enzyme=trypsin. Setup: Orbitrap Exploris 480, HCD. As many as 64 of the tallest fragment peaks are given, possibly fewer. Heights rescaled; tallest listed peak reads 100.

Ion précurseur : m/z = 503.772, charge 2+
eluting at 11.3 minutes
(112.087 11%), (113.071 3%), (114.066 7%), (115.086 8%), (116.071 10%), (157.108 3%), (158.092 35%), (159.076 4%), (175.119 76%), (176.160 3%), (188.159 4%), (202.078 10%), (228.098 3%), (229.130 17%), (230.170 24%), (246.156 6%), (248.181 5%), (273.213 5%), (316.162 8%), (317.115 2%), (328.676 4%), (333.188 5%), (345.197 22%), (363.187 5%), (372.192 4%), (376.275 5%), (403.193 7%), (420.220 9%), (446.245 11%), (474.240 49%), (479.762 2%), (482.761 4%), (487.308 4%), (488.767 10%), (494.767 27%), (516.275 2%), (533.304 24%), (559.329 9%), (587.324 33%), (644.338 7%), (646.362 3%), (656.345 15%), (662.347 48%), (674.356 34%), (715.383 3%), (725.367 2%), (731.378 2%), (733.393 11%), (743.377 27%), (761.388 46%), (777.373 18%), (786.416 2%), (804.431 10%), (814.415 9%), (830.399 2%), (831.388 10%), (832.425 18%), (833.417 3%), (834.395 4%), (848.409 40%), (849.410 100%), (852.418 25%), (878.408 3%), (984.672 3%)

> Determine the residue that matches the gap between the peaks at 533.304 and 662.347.
The gap amounts to 129.043; the matching residue is glutamate (E) at residue mass 129.043.

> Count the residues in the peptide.
7 residues.

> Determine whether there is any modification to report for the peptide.
Yes. Modification list: a TMT 6/10/11-plex tag on the N-terminus.

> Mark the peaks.
y1 175.119
y2 246.156
y3 333.188
y4 420.220
y5 533.304
y6 662.347
b1 345.197
b2 474.240
b3 587.324
b4 674.356
b5 761.388
b6 832.425
y1-H2O 157.108
y1-NH3 158.092
y2-NH3 229.130
y3-NH3 316.162
y4-NH3 403.193
y5-NH3 516.275
y6-H2O 644.338
b4-H2O 656.345
b5-H2O 743.377
b6-H2O 814.415
a2 446.245
a3 559.329
a4 646.362
a5 733.393
a6 804.431
prec-H2O 2+ 494.767
internal-SA 159.076
immonium R-NH3 112.087
cleaved tag 230.170

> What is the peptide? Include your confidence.
[+229.1629]-DEISSAR, probability 0.99

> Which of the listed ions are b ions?
b1, b2, b3, b4, b5 and b6.

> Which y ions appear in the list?
y1, y2, y3, y4, y5 and y6.